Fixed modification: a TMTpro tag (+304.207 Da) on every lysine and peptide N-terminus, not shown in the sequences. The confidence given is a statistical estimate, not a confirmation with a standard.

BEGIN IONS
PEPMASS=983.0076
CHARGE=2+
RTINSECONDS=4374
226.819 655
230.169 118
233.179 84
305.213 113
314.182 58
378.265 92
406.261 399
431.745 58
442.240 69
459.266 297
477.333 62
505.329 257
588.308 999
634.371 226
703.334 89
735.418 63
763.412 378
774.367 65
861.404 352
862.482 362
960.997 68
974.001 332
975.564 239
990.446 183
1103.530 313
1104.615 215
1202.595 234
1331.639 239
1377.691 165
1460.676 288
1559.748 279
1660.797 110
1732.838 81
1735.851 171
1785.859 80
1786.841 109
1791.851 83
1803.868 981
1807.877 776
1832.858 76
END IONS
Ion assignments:
mz,ion
459.27,y4
588.31,y5
703.33,y6
774.37,y7
861.40,y8
990.45,y9
1103.53,y10
1202.60,y11
1331.64,y12
1460.68,y13
1559.75,y14
406.26,b1
505.33,b2
634.37,b3
763.41,b4
862.48,b5
975.56,b6
1104.62,b7
1377.69,b10
314.18,y3-NH3
442.24,y4-NH3
378.27,a1
477.33,a2
735.42,a4
974.00,precursor-H2O^2+
305.21,intact tag
Peptide: TVEEVLESADEQGVR 0.99
Molecular formula: C76[13C]7H138N20[15N]2O32; Mass error: -0.8 ppm; Bond coverage: 11 of 14; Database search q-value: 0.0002; Species: Bdellovibrio bacteriovorus; Order not shown by the fragments: Q12-R15

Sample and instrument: Origin (species): Bdellovibrio bacteriovorus HD100. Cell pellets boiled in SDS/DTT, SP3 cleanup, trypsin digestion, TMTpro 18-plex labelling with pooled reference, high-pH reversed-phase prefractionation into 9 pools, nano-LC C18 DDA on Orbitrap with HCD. Sample details: strain: HD100 and K-12 MG1655; material: cell pellet; genotype: wild type; medium: Ca/HEPES buffer. The proteins had been digested by trypsin. Source instrument: Orbitrap Fusion Lumos.